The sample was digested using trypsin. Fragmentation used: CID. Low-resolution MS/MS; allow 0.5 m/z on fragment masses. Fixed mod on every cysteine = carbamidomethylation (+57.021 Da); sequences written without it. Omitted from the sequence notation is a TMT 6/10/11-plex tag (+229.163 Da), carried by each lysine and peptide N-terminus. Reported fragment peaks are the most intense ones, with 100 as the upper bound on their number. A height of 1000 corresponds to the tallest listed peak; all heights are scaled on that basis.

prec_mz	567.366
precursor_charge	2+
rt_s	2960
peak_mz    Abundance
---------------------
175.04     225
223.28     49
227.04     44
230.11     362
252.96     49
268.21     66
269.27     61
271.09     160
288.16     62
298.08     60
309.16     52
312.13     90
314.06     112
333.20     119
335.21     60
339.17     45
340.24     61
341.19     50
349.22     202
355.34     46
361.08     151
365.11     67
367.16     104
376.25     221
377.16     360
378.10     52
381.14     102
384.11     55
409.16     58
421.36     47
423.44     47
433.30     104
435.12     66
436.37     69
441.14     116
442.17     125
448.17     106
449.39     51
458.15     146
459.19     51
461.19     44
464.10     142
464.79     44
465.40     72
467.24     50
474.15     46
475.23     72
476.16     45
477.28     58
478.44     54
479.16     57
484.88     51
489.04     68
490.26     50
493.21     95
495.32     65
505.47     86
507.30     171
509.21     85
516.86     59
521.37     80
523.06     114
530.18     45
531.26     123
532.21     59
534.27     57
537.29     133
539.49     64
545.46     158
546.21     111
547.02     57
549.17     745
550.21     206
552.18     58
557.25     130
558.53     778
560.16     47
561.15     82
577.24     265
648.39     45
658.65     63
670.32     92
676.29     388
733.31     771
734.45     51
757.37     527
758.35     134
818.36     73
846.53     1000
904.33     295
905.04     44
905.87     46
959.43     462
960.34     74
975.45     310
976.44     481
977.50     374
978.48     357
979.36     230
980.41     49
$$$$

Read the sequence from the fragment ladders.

The neutral mass of the precursor (m/z 567.366, 2+) is 1132.717 Da.

With water plus a proton (19.018) as the starting point, the y ladder from the C-terminus reads:
y1 175.04: +156.02 = R
y2 288.16: +113.12 = L/I
y4 458.15: +169.99 = a gap that could be A + V, or G + L/I
y5 557.25: +99.10 = V
y6 670.32: +113.07 = L/I
y7 757.37: +87.05 = S
Gap between the last y ion and the whole peptide (MH+): 376.35 = F with the terminal +229.16

The b ions, taken from the N-terminus, build up from a proton (1.007):
b1 377.16: +376.15 = F with the terminal +229.16
b2 464.10: +86.94 = S
b3 577.24: +113.14 = L/I
b4 676.29: +99.05 = V
b5 733.31: +57.02 = G
b6 846.53: +113.22 = L/I
b7 959.43: +112.90 = L/I
From the last b ion up to MH+ less water: 156.28 = R

Peptide: FSLVGLLR | calculated mass: 1132.717 Da. The mass differences alone cannot distinguish L from I.

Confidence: 0.99
Marked peaks: 846.53 -> b6, 558.53 -> prec-H2O++, 733.31 -> b5, 549.17 -> a3, 757.37 -> y7, 959.43 -> b7, 676.29 -> b4, 230.11 -> y4++, 377.16 -> b1, 577.24 -> b3, 175.04 -> y1, 349.22 -> a1, 271.09 -> y2-NH3, 458.15 -> y4, 464.10 -> b2, 758.35 -> y7 iso1, 557.25 -> y5, 441.14 -> y4-NH3, 670.32 -> y6, 960.34 -> b7 iso1, 288.16 -> y2, 384.11 -> y3-NH3, 378.10 -> b1 iso1, 734.45 -> b5 iso1, 459.19 -> y4 iso1